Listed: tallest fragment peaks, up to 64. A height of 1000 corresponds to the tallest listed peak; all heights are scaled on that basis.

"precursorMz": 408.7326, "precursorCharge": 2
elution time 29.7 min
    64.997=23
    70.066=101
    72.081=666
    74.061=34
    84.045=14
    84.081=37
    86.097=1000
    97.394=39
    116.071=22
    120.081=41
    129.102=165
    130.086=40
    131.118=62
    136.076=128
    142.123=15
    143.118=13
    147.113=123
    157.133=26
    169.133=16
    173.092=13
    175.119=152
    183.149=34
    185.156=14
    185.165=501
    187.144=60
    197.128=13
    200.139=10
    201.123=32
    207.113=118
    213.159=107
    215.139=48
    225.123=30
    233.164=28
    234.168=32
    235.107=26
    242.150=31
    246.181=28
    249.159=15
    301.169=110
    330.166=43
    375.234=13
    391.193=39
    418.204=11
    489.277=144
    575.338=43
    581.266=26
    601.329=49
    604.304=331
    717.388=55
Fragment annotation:
175.12,y1 +R
375.23,y3 +SL
489.28,y4 +N
604.30,y5 +D
717.39,y6 +L
213.16,b2 +VL
185.17,a2
201.12,int. SL
72.08,imm V
86.10,imm L/I
Putative peptide: VLDNSLR
Probability correct: 70%
Other contenders: VLDNSIR, 25%
Mass alone cannot separate the I and L versions.
Precursor neutral mass: 815.451 Da

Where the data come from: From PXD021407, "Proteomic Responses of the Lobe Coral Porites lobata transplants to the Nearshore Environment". Sample species: Porites lobata. Sample conditions: material: coral fragment; extract: host S9 post-mitochondrial protein fraction, tryptic digest. Enzyme used for proteolysis: trypsin. Instrument: Q Exactive (fragmentation by HCD).